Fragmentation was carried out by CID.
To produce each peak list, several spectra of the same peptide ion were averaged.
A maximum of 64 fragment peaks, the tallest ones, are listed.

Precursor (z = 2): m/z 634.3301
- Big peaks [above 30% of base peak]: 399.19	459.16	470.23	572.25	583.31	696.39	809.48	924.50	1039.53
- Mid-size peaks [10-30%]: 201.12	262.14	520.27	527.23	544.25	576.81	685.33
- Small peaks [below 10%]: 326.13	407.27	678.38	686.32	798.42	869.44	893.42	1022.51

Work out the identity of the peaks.
| m/z | ion |
|---|---|
| 262.14 | y2 +DK |
| 399.19 | y3 +H |
| 470.23 | y4 +A |
| 583.31 | y5 +L |
| 696.39 | y6 +L |
| 809.48 | y7 +L |
| 924.50 | y8 +D |
| 1039.53 | y9 +D |
| 520.27 | y9^2 |
| 576.81 | y10^2 +L |
| 459.16 | b4 |
| 572.25 | b5 +L |
| 685.33 | b6 +L |
| 798.42 | b7 +L |
| 869.44 | b8 +A |
| 678.38 | y6-H2O |
| 1022.51 | y9-NH3 |
| 326.13 | b3-H2O |
| 201.12 | a2 |
| 544.25 | a5 |

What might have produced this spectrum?
DLDDLLLAHDK
Conf.: near certain, 99%

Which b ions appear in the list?
b4, b5, b6, b7 and b8.

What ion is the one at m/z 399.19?
The ion observed at m/z 399.19 is y3. It represents the last 3 residues (HDK), charge 1+.

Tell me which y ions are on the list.
y2, y3, y4, y5, y6, y7, y8, y9 and y10.